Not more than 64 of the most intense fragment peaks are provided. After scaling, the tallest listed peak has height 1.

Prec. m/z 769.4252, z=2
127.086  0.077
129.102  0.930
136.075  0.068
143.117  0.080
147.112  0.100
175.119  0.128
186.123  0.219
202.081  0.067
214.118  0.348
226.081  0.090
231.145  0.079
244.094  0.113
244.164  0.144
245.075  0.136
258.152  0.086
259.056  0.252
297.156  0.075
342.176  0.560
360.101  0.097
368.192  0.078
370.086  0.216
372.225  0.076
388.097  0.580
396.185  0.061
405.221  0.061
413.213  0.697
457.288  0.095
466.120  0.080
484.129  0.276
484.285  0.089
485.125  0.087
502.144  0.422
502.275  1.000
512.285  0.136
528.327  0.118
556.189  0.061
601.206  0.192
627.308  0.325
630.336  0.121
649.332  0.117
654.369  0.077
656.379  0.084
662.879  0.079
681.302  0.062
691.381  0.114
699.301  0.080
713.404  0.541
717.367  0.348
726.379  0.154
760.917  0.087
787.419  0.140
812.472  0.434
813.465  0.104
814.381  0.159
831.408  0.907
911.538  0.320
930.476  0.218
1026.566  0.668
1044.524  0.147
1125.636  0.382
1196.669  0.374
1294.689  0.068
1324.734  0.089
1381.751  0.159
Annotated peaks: 129.10 = a(1), 413.21 = b(4), 1026.57 = y(10), 342.18 = b(3), 713.40 = y(7), 812.47 = y(8), 1125.64 = y(11), 1196.67 = y(12), 214.12 = b(2), 627.31 = b(6), 911.54 = y(9), 186.12 = a(2), 1381.75 = y(14), 726.38 = b(7), 244.16 = y(2), 512.29 = b(5), 528.33 = y(5), 691.38 = y(14) 2+, 147.11 = y(1), 457.29 = y(4), 484.29 = a(5), 1324.73 = y(13), 760.92 = prec-NH3 2+, 656.38 = y(6), 662.88 = y(13) 2+, 1294.69 = b(13), 396.19 = b(4)-NH3
Best match: [Carbamidomethyl]-VGQAVDVVGQAGRPK [good]
Formula: C65H112N22O21 | Calculated mass: 1536.8372 Da | Precursor error: -0.9 ppm | Intensity explained: 51% | Bond coverage: 13 of 14 | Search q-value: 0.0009 | Precursor neutral mass: 1536.836 Da | Order not shown by the fragments: G12-R13

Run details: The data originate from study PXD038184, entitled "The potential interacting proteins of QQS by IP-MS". In terms of species, the sample is from Arabidopsis thaliana. Experimental condition: material: anthers; time: flower stage 12-15; extract: immunoprecipitate. The protease here was trypsin. Data were collected with HCD fragmentation on LTQ.